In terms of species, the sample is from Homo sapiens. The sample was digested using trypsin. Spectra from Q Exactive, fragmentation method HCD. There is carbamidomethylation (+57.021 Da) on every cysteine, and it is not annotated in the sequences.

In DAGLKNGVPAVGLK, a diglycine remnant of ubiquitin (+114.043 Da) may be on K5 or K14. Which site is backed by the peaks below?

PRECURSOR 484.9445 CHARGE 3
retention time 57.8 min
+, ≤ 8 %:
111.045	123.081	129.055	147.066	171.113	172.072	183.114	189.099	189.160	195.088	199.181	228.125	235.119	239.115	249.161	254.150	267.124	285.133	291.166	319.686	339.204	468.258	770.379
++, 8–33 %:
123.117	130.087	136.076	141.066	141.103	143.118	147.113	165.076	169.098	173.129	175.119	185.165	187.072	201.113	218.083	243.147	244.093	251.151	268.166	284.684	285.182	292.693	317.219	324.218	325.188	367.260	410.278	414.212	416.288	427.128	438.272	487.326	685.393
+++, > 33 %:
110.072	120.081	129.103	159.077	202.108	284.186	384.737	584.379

Position of the modification: K5. Written out: DAGLK(gg)NGVPAVGLK. Judged by y1+ at 147.113, y6++ at 292.693 and y6+ at 584.379, the fit is to K5 and not to K14.

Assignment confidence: 99%
Fragment matches:
y6+	584.379
a2+	159.077
y1-H2O+	129.103
b2+	187.072
y6++	292.693
y1+	147.113
b3+	244.093
y3+	317.219
y4+	416.288
y1-NH3+	130.087
internal GVPA	325.188
y5+	487.326
internal PAVGL	438.272
internal VPA	268.166
internal K(gg)NG	414.212
b7+	770.379
internal GVP	254.150